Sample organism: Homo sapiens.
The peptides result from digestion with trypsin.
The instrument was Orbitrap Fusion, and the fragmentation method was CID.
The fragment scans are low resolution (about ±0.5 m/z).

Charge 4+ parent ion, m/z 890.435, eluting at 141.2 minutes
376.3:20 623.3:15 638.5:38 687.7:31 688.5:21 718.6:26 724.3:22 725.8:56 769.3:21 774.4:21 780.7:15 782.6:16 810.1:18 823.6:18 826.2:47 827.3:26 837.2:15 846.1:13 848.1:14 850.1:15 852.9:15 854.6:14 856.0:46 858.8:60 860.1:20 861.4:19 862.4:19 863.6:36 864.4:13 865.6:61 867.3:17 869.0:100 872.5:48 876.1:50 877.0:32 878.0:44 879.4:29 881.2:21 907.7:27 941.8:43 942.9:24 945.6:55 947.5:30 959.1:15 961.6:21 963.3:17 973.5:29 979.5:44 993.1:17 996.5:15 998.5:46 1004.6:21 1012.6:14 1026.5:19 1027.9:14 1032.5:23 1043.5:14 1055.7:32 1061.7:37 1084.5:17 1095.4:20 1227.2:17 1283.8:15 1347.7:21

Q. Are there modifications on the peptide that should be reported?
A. Yes, the peptide bears a TMT 6/10/11-plex tag on the N-terminus, carbamidomethylation on C5 and a TMT 6/10/11-plex tag on K26.

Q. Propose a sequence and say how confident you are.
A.
- [TMT6plex]-AHVYC[Carbamidomethyl]EGNDVYDVMLNQTNLQFNNNK[TMT6plex]	99%

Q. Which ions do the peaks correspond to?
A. y5 865.6, b15^2+ 998.5, b14^2+ 941.8, b9^2+ 638.5, b16^2+ 1055.7, b10^2+ 687.7, y4 718.6, b11^2+ 769.3, b21^2+ 1347.7, y1 376.3, b19^2+ 1227.2, y11^2+ 782.6, b20^2+ 1283.8

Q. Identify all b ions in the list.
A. b9, b10, b11, b14, b15, b16, b19, b20 and b21.

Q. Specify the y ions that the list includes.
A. y1, y4, y5 and y11.

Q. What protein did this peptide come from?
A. Poly [ADP-ribose] polymerase 2 (PARP2, Q9UGN5), residues 105 to 130.

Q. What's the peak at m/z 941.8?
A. Ion b14^2+ is the peak at m/z 941.8: the first 14 residues (AHVYCEGNDVYDVM), charge 2+.